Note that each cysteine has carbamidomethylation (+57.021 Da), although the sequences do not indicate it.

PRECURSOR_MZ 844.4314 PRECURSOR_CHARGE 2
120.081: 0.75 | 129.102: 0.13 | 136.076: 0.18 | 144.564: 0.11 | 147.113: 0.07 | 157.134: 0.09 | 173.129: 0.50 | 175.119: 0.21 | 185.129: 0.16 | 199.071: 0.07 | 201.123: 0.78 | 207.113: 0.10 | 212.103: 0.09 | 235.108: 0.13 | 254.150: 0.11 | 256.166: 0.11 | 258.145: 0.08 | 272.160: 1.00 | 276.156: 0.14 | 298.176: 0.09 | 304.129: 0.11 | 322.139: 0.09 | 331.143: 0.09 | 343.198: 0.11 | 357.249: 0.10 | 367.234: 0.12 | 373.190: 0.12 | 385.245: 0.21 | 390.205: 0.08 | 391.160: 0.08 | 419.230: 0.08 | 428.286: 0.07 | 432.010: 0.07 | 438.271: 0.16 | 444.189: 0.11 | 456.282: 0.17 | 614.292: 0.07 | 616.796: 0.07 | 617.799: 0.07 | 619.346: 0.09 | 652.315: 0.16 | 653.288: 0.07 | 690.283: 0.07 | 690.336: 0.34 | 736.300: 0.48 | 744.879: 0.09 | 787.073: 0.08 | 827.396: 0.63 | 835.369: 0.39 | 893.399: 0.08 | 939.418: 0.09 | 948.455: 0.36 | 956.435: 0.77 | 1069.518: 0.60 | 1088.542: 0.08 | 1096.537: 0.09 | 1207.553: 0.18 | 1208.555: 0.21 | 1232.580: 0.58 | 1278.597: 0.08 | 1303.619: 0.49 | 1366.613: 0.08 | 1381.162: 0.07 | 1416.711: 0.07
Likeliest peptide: SLALAYIEHNCLQR
Reliability: 99%
Modified residues: only the fixed ones; Formula: C73H118N22O22S; Theoretical neutral mass: 1686.8512 Da; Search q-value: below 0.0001
Peak assignments: 175.119: y1 | 690.336: y5 | 827.396: y6 | 956.435: y7 | 1069.518: y8 | 1232.580: y9 | 616.796: y9++ | 1303.619: y10 | 652.315: y10++ | 1416.711: y11 | 201.123: b2 | 272.160: b3 | 385.245: b4 | 456.282: b5 | 619.346: b6 | 939.418: y7-NH3 | 254.150: b3-H2O | 367.234: b4-H2O | 438.271: b5-H2O | 173.129: a2 | 357.249: a4 | 428.286: a5 | 157.134: int. LA-CO | 185.129: int. LA | 207.113: int. AY-CO | 235.108: int. AY | 256.166: int. ALA | 419.230: int. ALAY | 136.076: immonium Y

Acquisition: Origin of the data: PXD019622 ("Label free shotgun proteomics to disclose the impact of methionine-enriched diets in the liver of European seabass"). The sample was prepared from Dicentrarchus labrax. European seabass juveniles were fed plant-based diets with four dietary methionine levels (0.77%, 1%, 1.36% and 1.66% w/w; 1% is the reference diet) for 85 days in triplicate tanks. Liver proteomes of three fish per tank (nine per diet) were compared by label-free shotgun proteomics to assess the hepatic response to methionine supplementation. Digested with trypsin. The instrument was Q Exactive.